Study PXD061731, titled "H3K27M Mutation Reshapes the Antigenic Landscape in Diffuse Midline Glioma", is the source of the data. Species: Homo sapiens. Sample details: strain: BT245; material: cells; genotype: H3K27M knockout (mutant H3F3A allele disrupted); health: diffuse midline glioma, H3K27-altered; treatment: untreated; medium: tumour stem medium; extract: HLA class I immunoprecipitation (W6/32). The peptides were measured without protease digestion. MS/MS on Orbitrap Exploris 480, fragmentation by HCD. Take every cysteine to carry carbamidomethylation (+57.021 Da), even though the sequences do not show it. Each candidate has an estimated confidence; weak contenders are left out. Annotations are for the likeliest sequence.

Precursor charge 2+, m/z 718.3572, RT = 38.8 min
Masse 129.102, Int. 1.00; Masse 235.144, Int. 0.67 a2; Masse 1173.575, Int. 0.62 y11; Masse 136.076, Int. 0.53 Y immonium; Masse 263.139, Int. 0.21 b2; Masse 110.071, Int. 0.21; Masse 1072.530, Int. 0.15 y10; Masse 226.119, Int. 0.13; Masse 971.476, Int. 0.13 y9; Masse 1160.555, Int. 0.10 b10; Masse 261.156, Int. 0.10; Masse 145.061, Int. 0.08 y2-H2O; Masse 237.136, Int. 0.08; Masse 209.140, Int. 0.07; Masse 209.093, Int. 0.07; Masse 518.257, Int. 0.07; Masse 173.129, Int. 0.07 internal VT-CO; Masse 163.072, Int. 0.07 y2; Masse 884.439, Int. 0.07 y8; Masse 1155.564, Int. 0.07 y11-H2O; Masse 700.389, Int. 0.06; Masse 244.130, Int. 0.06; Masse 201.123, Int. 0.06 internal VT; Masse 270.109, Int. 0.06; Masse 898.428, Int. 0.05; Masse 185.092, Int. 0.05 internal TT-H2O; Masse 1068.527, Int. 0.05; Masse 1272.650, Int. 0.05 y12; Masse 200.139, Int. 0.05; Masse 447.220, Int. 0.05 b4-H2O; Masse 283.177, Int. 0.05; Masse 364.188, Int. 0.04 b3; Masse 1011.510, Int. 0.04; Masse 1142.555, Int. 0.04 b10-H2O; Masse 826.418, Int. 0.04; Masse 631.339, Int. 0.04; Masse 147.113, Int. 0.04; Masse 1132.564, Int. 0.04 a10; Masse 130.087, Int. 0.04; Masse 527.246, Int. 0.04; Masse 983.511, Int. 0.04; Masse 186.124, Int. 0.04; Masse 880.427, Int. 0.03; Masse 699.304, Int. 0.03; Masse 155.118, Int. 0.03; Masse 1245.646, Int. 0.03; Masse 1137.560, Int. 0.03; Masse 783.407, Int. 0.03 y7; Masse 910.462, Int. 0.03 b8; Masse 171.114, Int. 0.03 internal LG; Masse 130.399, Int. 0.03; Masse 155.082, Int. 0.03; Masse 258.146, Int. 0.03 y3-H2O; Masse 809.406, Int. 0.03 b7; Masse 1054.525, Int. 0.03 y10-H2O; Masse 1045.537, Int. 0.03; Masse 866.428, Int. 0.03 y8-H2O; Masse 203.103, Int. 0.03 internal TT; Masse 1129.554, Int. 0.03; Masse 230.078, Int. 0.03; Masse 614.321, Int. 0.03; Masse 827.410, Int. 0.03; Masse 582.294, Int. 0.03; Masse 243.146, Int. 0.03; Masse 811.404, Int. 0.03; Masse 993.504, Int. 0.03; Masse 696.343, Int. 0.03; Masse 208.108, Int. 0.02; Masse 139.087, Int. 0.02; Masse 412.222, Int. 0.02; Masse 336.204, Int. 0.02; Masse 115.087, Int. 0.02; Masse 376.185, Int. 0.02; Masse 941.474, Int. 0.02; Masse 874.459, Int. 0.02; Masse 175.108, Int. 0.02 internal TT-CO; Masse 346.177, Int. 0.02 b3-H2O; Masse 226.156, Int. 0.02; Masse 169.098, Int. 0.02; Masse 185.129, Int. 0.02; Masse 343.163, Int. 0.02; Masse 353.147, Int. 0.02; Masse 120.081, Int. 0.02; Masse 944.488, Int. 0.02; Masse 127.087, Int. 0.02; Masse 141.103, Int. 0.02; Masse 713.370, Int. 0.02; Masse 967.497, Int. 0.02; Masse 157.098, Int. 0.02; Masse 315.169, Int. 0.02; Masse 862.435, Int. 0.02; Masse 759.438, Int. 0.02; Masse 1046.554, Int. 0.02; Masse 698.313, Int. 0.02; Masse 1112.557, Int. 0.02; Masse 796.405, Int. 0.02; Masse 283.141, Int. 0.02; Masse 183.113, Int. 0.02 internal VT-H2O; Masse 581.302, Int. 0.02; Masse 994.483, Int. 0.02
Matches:
- YVTTSTRTYSLGS 99%
PTMs: none | Formula: C62H98N16O23 | Calculated mass: 1434.6991 Da | Error: +0.5 ppm | Share of listed intensity explained: 49%